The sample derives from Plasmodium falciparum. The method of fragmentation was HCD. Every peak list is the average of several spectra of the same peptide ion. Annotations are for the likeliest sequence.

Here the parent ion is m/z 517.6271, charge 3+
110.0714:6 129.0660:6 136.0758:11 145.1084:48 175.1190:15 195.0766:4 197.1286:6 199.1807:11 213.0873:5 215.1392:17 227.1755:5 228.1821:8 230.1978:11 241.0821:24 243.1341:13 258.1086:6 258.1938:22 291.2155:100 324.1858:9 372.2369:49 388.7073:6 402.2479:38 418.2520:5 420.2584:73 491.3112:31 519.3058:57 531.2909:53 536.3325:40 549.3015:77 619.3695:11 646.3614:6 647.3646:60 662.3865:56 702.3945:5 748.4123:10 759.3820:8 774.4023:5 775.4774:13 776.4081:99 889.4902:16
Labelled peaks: intact tag 145.11, internal LL-CO 199.18, internal EL-CO 215.14, internal LL 227.18, a1 230.20, internal EL 243.13, internal QE 258.11, b1 258.19, y1 291.22, b2 372.24, y2-H2O 402.25, y2 420.26, a3 491.31, b3 519.31, y3-H2O 531.29, y3 549.30, a4 619.37, b4 647.36, y4 662.39, a5 748.41, b5-NH3 759.38, y5 775.48, b5 776.41, b6 889.49
Proposed sequence: [+144.1021]-INFQELLEEK[+144.1021] [0.99]
Monoisotopic mass: 1549.8595 Da; Order not shown by the fragments: none